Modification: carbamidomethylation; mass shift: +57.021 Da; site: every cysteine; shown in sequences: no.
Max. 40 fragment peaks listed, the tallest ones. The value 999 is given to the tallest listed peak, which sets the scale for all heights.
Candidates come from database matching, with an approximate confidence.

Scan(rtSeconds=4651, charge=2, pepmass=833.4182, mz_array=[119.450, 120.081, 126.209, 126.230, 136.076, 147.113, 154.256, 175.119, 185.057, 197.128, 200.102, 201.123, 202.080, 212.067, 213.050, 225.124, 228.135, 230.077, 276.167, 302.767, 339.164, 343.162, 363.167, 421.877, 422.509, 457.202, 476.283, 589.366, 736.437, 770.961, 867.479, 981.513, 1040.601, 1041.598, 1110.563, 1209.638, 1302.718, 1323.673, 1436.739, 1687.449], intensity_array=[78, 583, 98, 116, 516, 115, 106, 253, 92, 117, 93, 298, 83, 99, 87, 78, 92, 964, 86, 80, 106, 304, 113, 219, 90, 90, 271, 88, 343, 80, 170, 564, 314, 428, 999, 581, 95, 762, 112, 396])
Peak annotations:
y1 +R 175.119
y2 +T 276.167
y4 +SI 476.283
y5 +L 589.366
y6 +F 736.437
y7 +M 867.479
y8 +N 981.513
y9 +E 1110.563
y10 +V 1209.638
y11 +N 1323.673
b2 +DN 230.077
b3 +I 343.162
b4 +N 457.202
b2-H2O 212.067
b2-NH3 213.050
a2 202.080
int(LS) 201.123
int(NI) 228.135
immonium F 120.081
Shortlist:
* DNINVENMFLSITR (very high, 99%)
Modified residues: none; Chemical formula: C71H116N20O24S; Calculated monoisotopic mass: 1664.8192 Da; Precursor error: +1.6 ppm; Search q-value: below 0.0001; Taxon: Drosophila melanogaster; Residues the ladder does not order: D1-N2, S11-I12

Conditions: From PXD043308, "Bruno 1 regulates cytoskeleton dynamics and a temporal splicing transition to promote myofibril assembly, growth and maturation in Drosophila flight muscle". The sample comes from Drosophila melanogaster. Experimental condition: material: flight muscle. Enzyme used for proteolysis: trypsin. The measurements used Q Exactive HF as the mass spectrometer and HCD for fragmentation.